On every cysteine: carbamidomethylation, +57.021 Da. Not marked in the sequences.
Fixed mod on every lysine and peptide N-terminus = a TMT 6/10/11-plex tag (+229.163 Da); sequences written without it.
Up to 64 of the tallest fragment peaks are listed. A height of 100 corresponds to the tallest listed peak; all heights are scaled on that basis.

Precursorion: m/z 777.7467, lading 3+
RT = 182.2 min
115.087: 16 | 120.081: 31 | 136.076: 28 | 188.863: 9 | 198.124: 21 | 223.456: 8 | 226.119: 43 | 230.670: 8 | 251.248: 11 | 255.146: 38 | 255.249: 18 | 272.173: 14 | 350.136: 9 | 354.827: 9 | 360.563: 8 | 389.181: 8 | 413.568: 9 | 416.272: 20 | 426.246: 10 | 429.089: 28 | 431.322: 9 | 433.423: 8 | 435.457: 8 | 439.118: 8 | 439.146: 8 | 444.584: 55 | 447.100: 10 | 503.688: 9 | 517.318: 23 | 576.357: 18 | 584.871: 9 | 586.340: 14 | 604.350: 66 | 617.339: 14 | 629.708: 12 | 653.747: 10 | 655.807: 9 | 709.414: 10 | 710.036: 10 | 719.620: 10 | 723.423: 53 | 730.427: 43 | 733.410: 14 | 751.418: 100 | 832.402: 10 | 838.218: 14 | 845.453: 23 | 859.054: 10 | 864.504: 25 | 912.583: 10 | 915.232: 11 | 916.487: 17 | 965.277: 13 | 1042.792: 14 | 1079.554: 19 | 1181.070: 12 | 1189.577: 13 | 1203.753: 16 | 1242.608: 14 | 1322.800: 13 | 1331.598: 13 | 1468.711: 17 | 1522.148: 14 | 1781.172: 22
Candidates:
- VSTSFIPQYYADLFPTPR (99%)
PTMs: only the fixed ones; Calculated mass: 2330.2150 Da; Error: +1.4 ppm; Explained intensity: 56%; Protein: Methylcrotonoyl-CoA carboxylase subunit alpha, mitochondrial (A0A3Q2GJS0); Location: 473-490; Organism: Cyprinodon variegatus
Labelled peaks:
272.173 → y2
617.339 → y5
730.427 → y6
845.453 → y7
916.487 → y8
1079.554 → y9
1242.608 → y10
416.272 → b2
517.318 → b3
604.350 → b4
751.418 → b5
864.504 → b6
255.146 → y2-NH3
586.340 → b4-H2O
733.410 → b5-H2O
576.357 → a4
723.423 → a5
198.124 → int. PQ-CO
226.119 → int. PQ
350.136 → int. YAD
389.181 → int. PQY
120.081 → imm. F
136.076 → imm. Y

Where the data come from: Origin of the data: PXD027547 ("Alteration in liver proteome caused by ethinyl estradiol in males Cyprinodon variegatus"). Organism(s): Cyprinodon variegatus. Conditions of this sample: run type: fraction series; material: liver; sex: male; TMT mix: 5 ethinyl estradiol 100 ng/L pools and 5 solvent control (DMSO) pools; time: 7 days exposure. Digestion enzyme: trypsin. Measured on LTQ Orbitrap Elite.